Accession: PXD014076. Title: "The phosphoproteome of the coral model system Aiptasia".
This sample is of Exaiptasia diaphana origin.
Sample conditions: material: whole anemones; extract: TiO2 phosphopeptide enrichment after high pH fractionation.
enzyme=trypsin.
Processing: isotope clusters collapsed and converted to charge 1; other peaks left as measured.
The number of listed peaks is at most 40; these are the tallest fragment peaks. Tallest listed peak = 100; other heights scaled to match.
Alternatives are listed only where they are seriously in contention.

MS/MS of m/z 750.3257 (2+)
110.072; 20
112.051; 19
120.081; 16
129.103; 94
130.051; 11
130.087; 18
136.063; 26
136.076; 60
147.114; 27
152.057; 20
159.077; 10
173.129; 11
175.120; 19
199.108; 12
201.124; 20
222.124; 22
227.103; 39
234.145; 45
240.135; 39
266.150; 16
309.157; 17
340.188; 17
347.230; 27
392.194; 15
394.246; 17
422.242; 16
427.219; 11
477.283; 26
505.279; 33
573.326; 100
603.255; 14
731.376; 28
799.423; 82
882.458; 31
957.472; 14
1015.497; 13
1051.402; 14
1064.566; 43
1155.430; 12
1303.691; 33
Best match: [Gln->pyro-Glu]-QKS[Phospho]LT[Phospho]PEPELSK
Certainty: very high, 99%
Other contenders: none
Molecular formula: C59H100N14O27P2 | Precursor mass error: +0.7 ppm | Matched intensity: 51% | Cleavages seen: 6 of 11 | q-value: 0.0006 | Protein match: Chromo domain-containing protein (A0A913YBQ6) | Organism: Exaiptasia diaphana
Peak identities:
573.33 → y5
129.10 → y1-H2O
799.42 → y7
234.15 → y2
240.14 → b2
882.46 → y8-H3PO4
347.23 → y3
147.11 → y1
222.12 → b2-H2O
130.09 → y1-NH3
340.19 → int(PEL)
309.16 → b3-H3PO4
422.24 → b4-H3PO4
603.26 → b5-H3PO4
427.22 → int(PELS)